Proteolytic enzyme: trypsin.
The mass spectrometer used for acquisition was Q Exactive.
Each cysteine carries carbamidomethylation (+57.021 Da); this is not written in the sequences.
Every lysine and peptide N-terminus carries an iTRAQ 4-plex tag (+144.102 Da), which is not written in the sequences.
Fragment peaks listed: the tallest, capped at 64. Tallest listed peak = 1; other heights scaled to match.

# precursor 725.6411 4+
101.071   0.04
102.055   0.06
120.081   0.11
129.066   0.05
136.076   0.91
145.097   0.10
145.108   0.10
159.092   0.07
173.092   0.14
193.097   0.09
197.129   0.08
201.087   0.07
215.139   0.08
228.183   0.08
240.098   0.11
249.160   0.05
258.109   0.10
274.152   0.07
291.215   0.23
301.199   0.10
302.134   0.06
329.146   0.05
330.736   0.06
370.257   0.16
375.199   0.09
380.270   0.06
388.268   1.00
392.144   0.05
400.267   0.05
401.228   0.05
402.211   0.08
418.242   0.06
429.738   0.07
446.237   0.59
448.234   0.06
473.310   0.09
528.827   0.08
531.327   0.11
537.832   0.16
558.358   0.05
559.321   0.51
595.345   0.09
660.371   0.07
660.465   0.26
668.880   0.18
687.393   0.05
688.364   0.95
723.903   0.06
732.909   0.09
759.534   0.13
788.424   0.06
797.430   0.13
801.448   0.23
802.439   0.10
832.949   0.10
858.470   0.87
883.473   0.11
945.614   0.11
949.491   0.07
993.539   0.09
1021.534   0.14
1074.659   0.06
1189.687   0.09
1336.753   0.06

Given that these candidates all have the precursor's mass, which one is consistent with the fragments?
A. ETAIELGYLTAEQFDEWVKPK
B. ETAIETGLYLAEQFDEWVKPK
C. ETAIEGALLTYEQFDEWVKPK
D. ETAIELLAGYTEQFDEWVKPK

A: ETAIELGYLTAEQFDEWVKPK. b and y ions with a match: 26 for A, 22 for B, 21 for C and 22 for D.

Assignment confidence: very strong, 99%
Labelled peaks:
  291.215 y1 +K
  388.268 y2 +P
  660.465 y3 +K
  330.736 y3^2
  759.534 y4 +V
  380.270 y4^2
  945.614 y5 +W
  473.310 y5^2
  1074.659 y6 +E
  537.832 y6^2
  1189.687 y7 +D
  595.345 y7^2
  1336.753 y8 +F
  668.880 y8^2
  732.909 y9^2 +Q
  797.430 y10^2 +E
  832.949 y11^2 +A
  883.473 y12^2 +T
  274.152 b1 +E
  375.199 b2 +T
  446.237 b3 +A
  559.321 b4 +I
  688.364 b5 +E
  801.448 b6 +L
  858.470 b7 +G
  1021.534 b8 +Y
  370.257 y2-H2O
  528.827 y6-H2O^2
  660.371 y8-NH3^2
  723.903 y9-H2O^2
  788.424 y10-H2O^2
  418.242 a3
  531.327 a4
  993.539 a8
  145.097 internal TA-CO
  173.092 internal TA
  197.129 internal LT-H2O
  201.087 internal AE
  215.139 internal LT
  240.098 internal EQ-H2O
  258.109 internal EQ
  302.134 internal TAE
  329.146 internal AEQ
  392.144 internal FDE
  687.393 internal EWVK
  101.071 imm(Q)
  102.055 imm(E)
  120.081 imm(F)
  136.076 imm(Y)
  159.092 imm(W)
  145.108 tag ion